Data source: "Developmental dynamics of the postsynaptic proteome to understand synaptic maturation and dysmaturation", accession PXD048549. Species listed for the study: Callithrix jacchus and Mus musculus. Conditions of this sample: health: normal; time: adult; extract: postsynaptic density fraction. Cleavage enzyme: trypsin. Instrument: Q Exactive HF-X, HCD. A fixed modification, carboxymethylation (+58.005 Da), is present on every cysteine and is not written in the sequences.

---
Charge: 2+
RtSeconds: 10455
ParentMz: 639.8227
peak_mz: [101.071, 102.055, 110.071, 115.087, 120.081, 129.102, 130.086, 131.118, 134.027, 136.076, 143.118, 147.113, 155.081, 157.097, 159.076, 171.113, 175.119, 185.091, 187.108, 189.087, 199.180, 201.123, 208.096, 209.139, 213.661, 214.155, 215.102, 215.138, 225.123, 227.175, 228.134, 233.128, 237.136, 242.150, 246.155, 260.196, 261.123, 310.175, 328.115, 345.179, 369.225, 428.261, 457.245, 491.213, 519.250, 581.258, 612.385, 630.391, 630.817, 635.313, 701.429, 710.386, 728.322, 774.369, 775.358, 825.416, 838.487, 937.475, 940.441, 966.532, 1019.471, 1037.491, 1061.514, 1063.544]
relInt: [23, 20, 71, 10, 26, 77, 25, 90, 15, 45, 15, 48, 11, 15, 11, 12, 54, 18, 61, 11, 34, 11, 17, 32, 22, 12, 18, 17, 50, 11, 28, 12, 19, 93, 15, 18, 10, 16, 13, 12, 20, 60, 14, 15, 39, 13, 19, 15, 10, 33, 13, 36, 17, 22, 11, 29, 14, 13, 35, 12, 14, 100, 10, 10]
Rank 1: IQPN[Deamidated]DGPVFYK (confidence 99%)
Modified residues: deamidation on N4; Error: +1.3 ppm; Bonds covered: 7 of 10; Observed mass: 1277.631 Da
Fragment annotation:
101.07  imm. Q
120.08  imm. F
129.10  y1-H2O
130.09  y1-NH3
136.08  imm. Y
147.11  y1
214.16  a2
225.12  b2-NH3
242.15  b2
310.18  y2
328.12  PN[Deamidated]D internal
457.25  y3
519.25  y9^2
581.26  PN[Deamidated]DGPV internal
630.82  precursor-H2O^2
710.39  y6
825.42  y7
940.44  y8
1037.49  y9